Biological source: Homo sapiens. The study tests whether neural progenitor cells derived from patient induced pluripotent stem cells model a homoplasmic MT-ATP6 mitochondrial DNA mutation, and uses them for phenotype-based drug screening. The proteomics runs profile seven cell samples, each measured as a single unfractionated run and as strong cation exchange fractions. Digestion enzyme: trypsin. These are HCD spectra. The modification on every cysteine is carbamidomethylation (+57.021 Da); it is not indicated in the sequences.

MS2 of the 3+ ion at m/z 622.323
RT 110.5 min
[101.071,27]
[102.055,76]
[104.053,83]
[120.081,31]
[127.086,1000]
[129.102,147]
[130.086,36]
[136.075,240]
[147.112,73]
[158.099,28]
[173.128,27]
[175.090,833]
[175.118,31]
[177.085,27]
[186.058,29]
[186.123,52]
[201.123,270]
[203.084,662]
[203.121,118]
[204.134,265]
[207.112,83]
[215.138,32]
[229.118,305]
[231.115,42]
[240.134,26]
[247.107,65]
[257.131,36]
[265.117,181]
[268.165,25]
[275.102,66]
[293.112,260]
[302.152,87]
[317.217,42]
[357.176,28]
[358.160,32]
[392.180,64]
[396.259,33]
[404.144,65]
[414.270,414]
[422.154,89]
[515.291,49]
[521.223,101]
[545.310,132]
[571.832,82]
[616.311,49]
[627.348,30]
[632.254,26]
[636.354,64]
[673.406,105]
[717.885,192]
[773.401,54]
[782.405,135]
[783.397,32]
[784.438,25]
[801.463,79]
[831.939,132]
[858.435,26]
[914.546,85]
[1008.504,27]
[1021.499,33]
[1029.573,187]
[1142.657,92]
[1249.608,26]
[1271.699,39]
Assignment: AMVEYEIDLQKMPLGK (99%)
Elemental formula: C83H137N19O25S2
Matched intensity: 79%
Protein match: Poly [ADP-ribose] polymerase 1 (PARP1, P09874)
Location: 685-700
Organism: Homo sapiens
Measured neutral mass: 1863.947 Da
Stretches of unproven order: A1-M2
Identified fragments: 147.11 (y1), 204.13 (y2), 317.22 (y3), 414.27 (y4), 545.31 (y5), 673.41 (y6), 801.46 (y7), 914.55 (y8), 1029.57 (y9), 515.29 (y9(2+)), 1142.66 (y10), 571.83 (y10(2+)), 1271.70 (y11), 636.35 (y11(2+)), 717.89 (y12(2+)), 782.41 (y13(2+)), 831.94 (y14(2+)), 203.08 (b2), 302.15 (b3), 129.10 (y1-H2O), 130.09 (y1-NH3), 186.12 (y2-H2O), 396.26 (y4-H2O), 784.44 (y7-NH3), 627.35 (y11-H2O(2+)), 773.40 (y13-H2O(2+)), 175.09 (a2), 201.12 (internal VE-CO), 203.12 (internal MV-CO), 229.12 (internal VE), 231.12 (internal MV), 265.12 (internal EY-CO), 268.17 (internal PLG), 275.10 (internal EY-H2O), 293.11 (internal EY), 357.18 (internal DLQ), 358.16 (internal EID), 392.18 (internal VEY), 404.14 (internal EYE-H2O), 422.15 (internal EYE), 521.22 (internal VEYE), 101.07 (Q immonium), 102.06 (E immonium), 104.05 (M immonium), 136.08 (Y immonium)